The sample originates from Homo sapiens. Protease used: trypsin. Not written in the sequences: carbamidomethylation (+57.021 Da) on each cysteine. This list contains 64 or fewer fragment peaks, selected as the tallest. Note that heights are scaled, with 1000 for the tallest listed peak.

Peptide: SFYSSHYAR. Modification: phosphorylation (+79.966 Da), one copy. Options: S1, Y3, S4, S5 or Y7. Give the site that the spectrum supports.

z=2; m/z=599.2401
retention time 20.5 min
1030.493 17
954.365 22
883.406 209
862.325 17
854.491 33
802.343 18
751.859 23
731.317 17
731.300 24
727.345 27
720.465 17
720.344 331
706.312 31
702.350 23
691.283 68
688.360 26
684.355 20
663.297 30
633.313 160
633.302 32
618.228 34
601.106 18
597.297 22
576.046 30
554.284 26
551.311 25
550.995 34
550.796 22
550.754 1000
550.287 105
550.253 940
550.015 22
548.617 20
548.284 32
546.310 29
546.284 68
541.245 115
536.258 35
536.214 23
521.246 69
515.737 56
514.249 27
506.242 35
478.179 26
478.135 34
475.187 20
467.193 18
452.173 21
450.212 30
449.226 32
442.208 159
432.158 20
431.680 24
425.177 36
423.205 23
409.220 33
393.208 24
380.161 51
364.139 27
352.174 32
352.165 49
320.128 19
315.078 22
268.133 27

Site assignment: S1 (S(+79.97)FYSSHYAR). S1 fits y7++ at 442.208, y8++ at 515.737 and y7 at 883.406; the alternative, Y3, fails to. Fits S1, not S4: y7++ at 442.208, y6 at 720.344 and y7 at 883.406. S1 accounts for y5 at 633.313, y6 at 720.344 and y7 at 883.406, which S5 cannot do.

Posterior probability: 99%
Explained peaks:
mz,ion
315.078,b2
352.165,y6-NH3++
380.161,b3-H3PO4
409.220,y3
442.208,y7++
467.193,b4-H3PO4
478.135,b3
515.737,y8++
546.284,y4
550.253,precursor-H3PO4++
550.754,precursor-H3PO4++ isotope
633.313,y5
691.283,b6-H3PO4
720.344,y6
883.406,y7
1030.493,y8